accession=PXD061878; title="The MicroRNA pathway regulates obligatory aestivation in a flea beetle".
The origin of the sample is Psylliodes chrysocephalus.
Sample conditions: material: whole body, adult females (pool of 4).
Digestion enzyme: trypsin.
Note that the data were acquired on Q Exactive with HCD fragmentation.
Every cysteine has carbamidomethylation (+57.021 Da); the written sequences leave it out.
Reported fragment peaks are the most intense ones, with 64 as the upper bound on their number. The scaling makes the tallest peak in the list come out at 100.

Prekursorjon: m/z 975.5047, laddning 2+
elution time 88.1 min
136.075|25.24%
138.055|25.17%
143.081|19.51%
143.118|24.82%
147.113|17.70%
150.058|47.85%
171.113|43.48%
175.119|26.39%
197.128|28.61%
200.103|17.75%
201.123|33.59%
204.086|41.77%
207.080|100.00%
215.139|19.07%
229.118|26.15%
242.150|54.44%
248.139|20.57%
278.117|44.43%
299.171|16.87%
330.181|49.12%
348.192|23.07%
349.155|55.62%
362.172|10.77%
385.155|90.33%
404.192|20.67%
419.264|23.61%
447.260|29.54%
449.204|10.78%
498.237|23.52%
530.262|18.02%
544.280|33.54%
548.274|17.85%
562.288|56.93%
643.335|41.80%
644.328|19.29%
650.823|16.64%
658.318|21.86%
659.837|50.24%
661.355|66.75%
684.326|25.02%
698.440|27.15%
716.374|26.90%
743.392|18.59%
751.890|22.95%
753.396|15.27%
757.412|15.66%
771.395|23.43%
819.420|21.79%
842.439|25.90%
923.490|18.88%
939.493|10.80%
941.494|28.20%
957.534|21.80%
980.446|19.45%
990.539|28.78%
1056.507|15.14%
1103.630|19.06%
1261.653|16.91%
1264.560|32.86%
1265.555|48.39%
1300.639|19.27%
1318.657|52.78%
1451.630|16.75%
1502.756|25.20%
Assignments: {"y1": 150.06, "internal-AAG": 200.10, "b2": 201.12, "y2": 207.08, "internal-GLA": 242.15, "y3": 278.12, "internal-LGQ": 299.17, "b3-H2O": 330.18, "b3": 348.19, "y4": 349.16, "internal-FVD": 362.17, "a4": 419.26, "b4": 447.26, "internal-SFVD": 449.20, "b5-H2O": 544.28, "b5": 562.29, "b6": 661.36, "b8": 819.42, "b13": 1261.65, "b14-H2O": 1300.64, "b14": 1318.66}
Interpretation: LSFVDVGTGSLGQGLAVAAGM
Assignment confidence: confident
Modified residues: none
Chemical formula: C85H140N22O28S
Precursor error: +1.0 ppm
Share of listed intensity explained: 41%
Bonds covered: 12 of 20
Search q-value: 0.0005
Protein match: transketolase (PSYICH_LOCUS14143, A0A9P0DD90)
Location: 111-131
Species: Psylliodes chrysocephalus
Precursor neutral mass: 1948.995 Da
Specificity: one end was not made by the enzyme
Order taken from the database: L1-S2, G7-T8, G9-Q13, L15-V17